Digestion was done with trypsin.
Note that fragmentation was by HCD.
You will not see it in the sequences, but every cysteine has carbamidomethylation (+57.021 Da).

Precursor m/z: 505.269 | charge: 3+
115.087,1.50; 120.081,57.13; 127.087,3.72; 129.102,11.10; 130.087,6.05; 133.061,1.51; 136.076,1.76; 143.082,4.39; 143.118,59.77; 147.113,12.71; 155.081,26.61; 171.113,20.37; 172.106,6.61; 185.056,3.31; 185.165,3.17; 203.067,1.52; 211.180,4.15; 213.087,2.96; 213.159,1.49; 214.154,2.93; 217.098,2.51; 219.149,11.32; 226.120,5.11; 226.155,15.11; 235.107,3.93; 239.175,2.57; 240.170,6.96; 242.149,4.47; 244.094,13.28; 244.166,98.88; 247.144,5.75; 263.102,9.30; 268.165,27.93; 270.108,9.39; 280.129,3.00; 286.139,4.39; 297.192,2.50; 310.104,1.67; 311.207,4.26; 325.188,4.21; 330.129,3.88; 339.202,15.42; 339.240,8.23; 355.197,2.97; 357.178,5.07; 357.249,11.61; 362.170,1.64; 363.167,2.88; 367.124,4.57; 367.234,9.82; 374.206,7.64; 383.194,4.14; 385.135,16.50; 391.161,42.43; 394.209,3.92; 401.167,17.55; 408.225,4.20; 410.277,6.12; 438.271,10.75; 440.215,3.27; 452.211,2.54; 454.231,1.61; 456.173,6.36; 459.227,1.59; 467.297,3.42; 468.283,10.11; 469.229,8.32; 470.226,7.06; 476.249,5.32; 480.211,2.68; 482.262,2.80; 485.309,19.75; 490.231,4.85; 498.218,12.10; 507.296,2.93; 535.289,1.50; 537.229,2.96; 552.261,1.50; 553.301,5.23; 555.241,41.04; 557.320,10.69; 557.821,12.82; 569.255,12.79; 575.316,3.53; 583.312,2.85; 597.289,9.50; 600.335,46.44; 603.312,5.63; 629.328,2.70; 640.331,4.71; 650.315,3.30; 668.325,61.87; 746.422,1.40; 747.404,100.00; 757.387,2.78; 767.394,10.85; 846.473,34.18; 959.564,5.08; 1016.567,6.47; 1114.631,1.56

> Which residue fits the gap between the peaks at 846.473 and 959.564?
gap=113.091; residue=leucine or isoleucine (L/I); residue mass=113.084

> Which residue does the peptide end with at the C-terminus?
Lysine, i.e. K.

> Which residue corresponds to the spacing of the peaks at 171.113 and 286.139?
For a gap of 115.026, the match is aspartate (D), with residue mass 115.027.

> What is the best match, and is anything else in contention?
* AVDDPGLVFN[Deamidated]QLPK: 0.99

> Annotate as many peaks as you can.
147.113 = y1, 244.166 = y2, 357.249 = y3, 485.309 = y4, 600.335 = y5, 747.404 = y6, 374.206 = y6++, 846.473 = y7, 959.564 = y8, 557.320 = y10++, 171.113 = b2, 286.139 = b3, 401.167 = b4, 498.218 = b5, 555.241 = b6, 668.325 = b7, 767.394 = b8, 129.102 = y1-H2O, 130.087 = y1-NH3, 226.155 = y2-H2O, 339.240 = y3-H2O, 467.297 = y4-H2O, 468.283 = y4-NH3, 583.312 = y5-NH3, 480.211 = b5-H2O, 537.229 = b6-H2O, 650.315 = b7-H2O, 143.118 = a2, 470.226 = a5, 640.331 = a7, 127.087 = int PG-CO, 155.081 = int PG, 185.165 = int LV-CO, 213.087 = int DP, 213.159 = int LV, 214.154 = int QL-CO, 219.149 = int VF-CO, 235.107 = int FN[Deamidated]-CO, 242.149 = int QL, 244.094 = int N[Deamidated]Q, 247.144 = int VF, 263.102 = int FN[Deamidated], 268.165 = int PGL, 270.108 = int DPG, 330.129 = int VDD, 339.202 = int QLP, 357.178 = int N[Deamidated]QL, 362.170 = int VFN[Deamidated], 367.234 = int PGLV, 383.194 = int DPGL, 385.135 = int DDPG, 391.161 = int FN[Deamidated]Q, 454.231 = int N[Deamidated]QLP, 490.231 = int VFN[Deamidated]Q, 629.328 = int PGLVFN[Deamidated], 120.081 = imm. F, 557.821 = y10++ isotope